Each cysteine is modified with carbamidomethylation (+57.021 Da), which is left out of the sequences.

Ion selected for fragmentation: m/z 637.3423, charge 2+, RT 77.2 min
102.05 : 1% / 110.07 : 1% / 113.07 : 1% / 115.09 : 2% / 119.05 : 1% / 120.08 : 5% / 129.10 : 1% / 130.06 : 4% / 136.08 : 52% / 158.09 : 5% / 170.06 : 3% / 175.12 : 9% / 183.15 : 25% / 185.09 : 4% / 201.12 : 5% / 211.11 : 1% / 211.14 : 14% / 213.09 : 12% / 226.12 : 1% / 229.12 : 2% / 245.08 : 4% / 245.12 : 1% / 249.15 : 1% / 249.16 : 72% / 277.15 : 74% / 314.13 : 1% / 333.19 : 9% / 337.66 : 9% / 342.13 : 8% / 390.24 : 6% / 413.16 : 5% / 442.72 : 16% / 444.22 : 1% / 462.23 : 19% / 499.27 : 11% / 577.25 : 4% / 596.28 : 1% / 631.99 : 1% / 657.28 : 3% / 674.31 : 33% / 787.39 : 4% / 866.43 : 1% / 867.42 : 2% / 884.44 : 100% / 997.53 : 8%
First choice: IYIPLPDEASR
Confidence: 99%
Other possibilities: n/a
Calculated mass: 1272.6714 Da; Precursor error: -1.1 ppm; Bonds covered: 8 of 10; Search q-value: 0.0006; Source protein: vesicle-fusing ATPase (Bm1994, A0A0J9XXY9); Residues: 649-659; Organism: Brugia malayi; Observed mass: 1272.670 Da; Residues the ladder does not order: I1-Y2, A9-S10
Ions assigned: y(8) = 884.44, b(2) = 277.15, a(2) = 249.16, imm. Y = 136.08, y(6) = 674.31, IP-CO internal = 183.15, y(4) = 462.23, y(8)^2 = 442.72, IP internal = 211.14, PD internal = 213.09, y(9)^2 = 499.27, y(1) = 175.12, y(6)^2 = 337.66, y(3) = 333.19, PDE internal = 342.13, y(9) = 997.53, b(3) = 390.24, PDEA internal = 413.16, y(1)-NH3 = 158.09, y(5) = 577.25, y(7) = 787.39, PD-CO internal = 185.09, DE internal = 245.08, y(6)-NH3 = 657.28, y(8)-NH3 = 867.42, y(2)-NH3 = 245.12, imm. E = 102.05, y(8)-H2O = 866.43, y(4)-H2O = 444.22

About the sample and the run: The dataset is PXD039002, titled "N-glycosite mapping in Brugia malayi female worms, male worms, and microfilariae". Taxon: Brugia malayi. Experimental condition: material: whole worms; time: adult female; treatment: PNGase F deglycosylation in 18O water; extract: total tryptic peptides (no enrichment). Proteolytic enzyme: trypsin. Recorded with HCD fragmentation (instrument: Q Exactive).